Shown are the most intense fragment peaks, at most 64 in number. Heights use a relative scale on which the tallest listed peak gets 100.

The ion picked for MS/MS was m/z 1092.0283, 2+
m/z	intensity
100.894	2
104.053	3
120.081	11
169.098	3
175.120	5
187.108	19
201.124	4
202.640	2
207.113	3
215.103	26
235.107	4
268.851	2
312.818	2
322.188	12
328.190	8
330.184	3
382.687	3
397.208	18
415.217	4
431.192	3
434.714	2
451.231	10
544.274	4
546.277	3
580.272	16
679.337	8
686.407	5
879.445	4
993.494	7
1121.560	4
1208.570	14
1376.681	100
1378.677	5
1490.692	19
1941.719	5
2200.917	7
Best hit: DVLSFMNPASQNSLVEEFR
P(correct): 99%
PTMs: none | Elemental formula: C95H147N25O32S | Monoisotopic mass: 2182.0365 Da | Intensity explained: 82% | Backbone bonds with an ion: 13 of 18 | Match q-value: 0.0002 | Protein match: Chemotaxis protein CheW (cheW-1, S6A3I6) | Residues: 392-410
Peak labels:
100.894	2	?
104.053	3	Imm-M
120.081	11	Imm-F
169.098	3	int(PA)
175.120	5	y1
187.108	19	a2
201.124	4	int(LS)
202.640	2	?
207.113	3	int(SF-CO)
215.103	26	b2
235.107	4	int(SF)
268.851	2	?
312.818	2	?
322.188	12	y2
328.190	8	b3
330.184	3	?
382.687	3	?
397.208	18	b4-H2O
415.217	4	b4
431.192	3	?
434.714	2	?
451.231	10	y3
544.274	4	b5-H2O
546.277	3	?
580.272	16	y4
679.337	8	y5
686.407	5	?
879.445	4	y7
993.494	7	y8
1121.560	4	y9
1208.570	14	y10
1376.681	100	y12
1378.677	5	?
1490.692	19	?
1941.719	5	?
2200.917	7	?

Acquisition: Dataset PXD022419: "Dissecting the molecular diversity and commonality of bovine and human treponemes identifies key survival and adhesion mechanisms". Sample details: organism: Treponema pedis; material: cell pellet. Protein cleavage by trypsin. Acquisition was done on Q Exactive.